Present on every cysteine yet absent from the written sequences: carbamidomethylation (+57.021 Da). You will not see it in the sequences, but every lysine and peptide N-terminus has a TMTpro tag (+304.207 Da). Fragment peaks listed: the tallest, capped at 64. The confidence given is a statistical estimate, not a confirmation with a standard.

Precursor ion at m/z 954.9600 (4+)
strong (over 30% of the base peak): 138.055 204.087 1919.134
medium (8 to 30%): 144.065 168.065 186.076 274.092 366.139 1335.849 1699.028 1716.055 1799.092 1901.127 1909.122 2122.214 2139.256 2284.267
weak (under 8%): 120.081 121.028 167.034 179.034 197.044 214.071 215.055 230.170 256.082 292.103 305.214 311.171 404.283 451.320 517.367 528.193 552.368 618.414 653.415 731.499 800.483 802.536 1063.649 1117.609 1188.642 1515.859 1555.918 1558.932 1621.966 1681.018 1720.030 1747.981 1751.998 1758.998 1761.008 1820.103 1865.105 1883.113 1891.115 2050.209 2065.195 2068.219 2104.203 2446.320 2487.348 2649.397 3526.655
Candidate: VLTLAN(+2100.76)FTTK
Estimated probability: 90%
Share of listed intensity explained: 72%
Bond coverage: 9 of 9
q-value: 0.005
Protein: Thy-1 membrane glycoprotein (Thy1, P01830)
Residues: 88-97
Taxon: Rattus norvegicus
Annotation: {"imm F": 120.081, "oxonium HexNAc fragment": 138.055, "oxonium HexNAc fragment": 144.065, "oxonium HexNAc-2H2O": 168.065, "oxonium HexNAc-H2O": 186.076, "oxonium HexNAc": 204.087, "oxonium NeuAc-H2O": 274.092, "oxonium NeuAc": 292.103, "cleaved tag": 305.214, "oxonium HexHexNAc": 366.139, "b1": 404.283, "y1": 451.320, "b2": 517.367, "oxonium Hex2HexNAc": 528.193, "y2": 552.368, "b3": 618.414, "y3": 653.415, "b4": 731.499, "y4": 800.483, "b5": 802.536, "b7": 1063.649, "Y0": 1716.055, "Y1": 1919.134, "Y1+Fuc": 2065.195, "Y2": 2122.214, "Y3": 2284.267, "Y4": 2446.320}

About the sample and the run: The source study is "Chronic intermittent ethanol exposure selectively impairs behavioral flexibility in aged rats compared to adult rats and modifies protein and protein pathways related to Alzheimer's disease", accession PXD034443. The sample was prepared from Rattus norvegicus. The sample: material: hippocampus; time: aged (70 weeks old at start); tmt mix: ethanol gavage and water gavage rats; fraction: 5. The digestion used trypsin. Spectrometer: Q Exactive HF.